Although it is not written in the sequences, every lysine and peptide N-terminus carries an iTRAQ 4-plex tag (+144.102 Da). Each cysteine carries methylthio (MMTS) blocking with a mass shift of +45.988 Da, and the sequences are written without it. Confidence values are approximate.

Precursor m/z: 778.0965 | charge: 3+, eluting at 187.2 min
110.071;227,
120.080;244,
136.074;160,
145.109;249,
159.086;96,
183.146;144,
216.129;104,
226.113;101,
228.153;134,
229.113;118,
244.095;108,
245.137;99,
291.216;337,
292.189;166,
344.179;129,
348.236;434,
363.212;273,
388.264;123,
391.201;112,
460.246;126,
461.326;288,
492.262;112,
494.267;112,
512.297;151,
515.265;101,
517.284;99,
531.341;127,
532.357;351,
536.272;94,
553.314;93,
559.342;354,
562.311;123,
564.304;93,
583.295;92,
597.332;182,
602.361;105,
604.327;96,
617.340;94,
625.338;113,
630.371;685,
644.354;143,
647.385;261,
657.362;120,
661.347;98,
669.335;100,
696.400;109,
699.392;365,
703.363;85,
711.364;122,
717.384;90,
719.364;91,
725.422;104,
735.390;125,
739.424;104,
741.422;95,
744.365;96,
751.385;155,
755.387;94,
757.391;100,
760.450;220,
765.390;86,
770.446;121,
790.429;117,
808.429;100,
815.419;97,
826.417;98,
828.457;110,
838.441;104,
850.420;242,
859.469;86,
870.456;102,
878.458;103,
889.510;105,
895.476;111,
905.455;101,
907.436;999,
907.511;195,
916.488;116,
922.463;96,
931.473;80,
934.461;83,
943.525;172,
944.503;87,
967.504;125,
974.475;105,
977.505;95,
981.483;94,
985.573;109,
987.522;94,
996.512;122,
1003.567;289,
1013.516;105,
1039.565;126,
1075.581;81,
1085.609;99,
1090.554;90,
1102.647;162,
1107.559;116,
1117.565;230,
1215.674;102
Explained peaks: 120.080 is imm. F, 145.109 is tag ion, 291.216 is y1, 348.236 is y2, 363.212 is b2, 461.326 is y3, 531.341 is a4, 532.357 is y4, 559.342 is b4, 630.371 is b5, 647.385 is y5, 657.362 is y18+++, 850.420 is b7, 878.458 is y16-H2O++, 889.510 is y7, 907.436 is b8, 1003.567 is y8, 1085.609 is y9-NH3, 1117.565 is b10
Sequence: FAPVACAGPLLVNELDALGK
Estimated confidence: 99%
Alternatives: none close
Molecular formula: C100[13C]6H174N24[15N]2O28S2 | Precursor mass error: +4.4 ppm | Matched intensity: 38% | From protein: Phosphoglycerate kinase (pgk, B5ERJ0) | Residues the ladder does not order: F1-A2, P3-V4, C6-A7, P9-L10, L11-V12, E14-L15

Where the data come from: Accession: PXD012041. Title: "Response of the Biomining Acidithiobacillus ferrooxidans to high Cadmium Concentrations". Sample origin: Acidithiobacillus ferrooxidans ATCC 53993. Sample conditions: strain: ATCC 53993; material: cells; itraq mix: control (114), adapted to 100 mM CdSO4 (115), 60 min shock in 75 mM CdSO4 (116). Protein digestion was performed with trypsin. MS instrument: TripleTOF 5600.